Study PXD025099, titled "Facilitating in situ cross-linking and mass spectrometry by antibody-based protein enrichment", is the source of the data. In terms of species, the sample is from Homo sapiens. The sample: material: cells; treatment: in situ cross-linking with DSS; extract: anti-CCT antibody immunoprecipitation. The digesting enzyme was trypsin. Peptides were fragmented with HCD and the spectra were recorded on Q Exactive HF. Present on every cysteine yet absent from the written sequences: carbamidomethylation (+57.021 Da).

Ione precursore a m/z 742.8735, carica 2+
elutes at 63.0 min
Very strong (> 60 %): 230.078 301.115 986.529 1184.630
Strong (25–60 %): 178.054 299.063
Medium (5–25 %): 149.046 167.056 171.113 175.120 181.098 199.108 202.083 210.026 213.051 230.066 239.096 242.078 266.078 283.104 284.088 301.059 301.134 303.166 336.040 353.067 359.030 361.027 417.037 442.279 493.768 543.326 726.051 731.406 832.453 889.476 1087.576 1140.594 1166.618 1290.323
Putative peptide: NDAPTPGTSTTPGLR
Estimated confidence: 99%
Molecular formula: C61H101N19O24
Bonds covered: 10 of 14
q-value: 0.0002
Organism: Homo sapiens
Residues the ladder does not order: N1-D2, S9-T10, P12-L14
Annotated peaks: 171.113 -> internal GL, 175.120 -> y1, 181.098 -> internal PT-18, 199.108 -> internal PT, 202.083 -> a2, 213.051 -> b2-17, 230.078 -> b2, 283.104 -> b3-18, 284.088 -> b3-17, 301.115 -> b3, 442.279 -> y4, 493.768 -> y10^2, 543.326 -> y5, 731.406 -> y7, 832.453 -> y8, 889.476 -> y9, 986.529 -> y10, 1087.576 -> y11, 1166.618 -> y12-18, 1184.630 -> y12